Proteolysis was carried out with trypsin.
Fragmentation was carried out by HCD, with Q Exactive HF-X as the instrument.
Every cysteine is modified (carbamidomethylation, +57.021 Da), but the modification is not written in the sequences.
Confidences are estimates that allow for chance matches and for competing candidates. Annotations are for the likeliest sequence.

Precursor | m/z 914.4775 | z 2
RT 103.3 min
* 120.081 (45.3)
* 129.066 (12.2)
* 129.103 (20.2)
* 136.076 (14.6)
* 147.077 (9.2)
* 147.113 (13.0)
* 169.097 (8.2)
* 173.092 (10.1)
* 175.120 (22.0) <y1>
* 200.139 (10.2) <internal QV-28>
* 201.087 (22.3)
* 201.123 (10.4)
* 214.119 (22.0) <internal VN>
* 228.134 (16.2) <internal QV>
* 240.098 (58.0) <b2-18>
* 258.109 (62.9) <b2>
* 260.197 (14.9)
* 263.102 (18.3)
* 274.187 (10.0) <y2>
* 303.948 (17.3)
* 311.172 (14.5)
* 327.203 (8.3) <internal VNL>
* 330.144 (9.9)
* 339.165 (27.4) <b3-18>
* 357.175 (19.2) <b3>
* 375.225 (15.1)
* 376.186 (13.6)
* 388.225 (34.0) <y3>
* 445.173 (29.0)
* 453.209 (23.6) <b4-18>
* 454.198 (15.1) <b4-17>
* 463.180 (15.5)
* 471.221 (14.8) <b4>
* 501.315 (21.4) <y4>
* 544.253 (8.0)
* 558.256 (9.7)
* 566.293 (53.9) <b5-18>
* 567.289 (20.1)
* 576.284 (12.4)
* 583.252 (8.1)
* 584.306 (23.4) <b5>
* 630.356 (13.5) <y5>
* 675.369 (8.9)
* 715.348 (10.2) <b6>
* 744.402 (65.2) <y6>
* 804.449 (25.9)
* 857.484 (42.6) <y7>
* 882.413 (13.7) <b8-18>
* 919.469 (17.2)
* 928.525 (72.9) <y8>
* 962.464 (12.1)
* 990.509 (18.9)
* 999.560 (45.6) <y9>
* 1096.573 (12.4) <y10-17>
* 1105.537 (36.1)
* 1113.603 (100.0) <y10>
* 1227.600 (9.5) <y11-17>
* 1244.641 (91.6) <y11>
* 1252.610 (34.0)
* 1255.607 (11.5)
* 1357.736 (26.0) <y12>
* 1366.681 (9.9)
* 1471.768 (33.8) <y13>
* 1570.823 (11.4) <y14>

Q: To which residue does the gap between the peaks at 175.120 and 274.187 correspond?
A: The step is 99.067; valine (V) has residue mass 99.068 and matches it.

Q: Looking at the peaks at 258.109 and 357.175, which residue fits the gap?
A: With a residue mass of 99.068, valine (V) matches the gap of 99.066.

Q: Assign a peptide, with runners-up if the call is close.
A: EQVNLMNAAINELNVR, probability 0.99

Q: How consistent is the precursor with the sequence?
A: Error +5.2 ppm vs. calculated m/z 914.4727.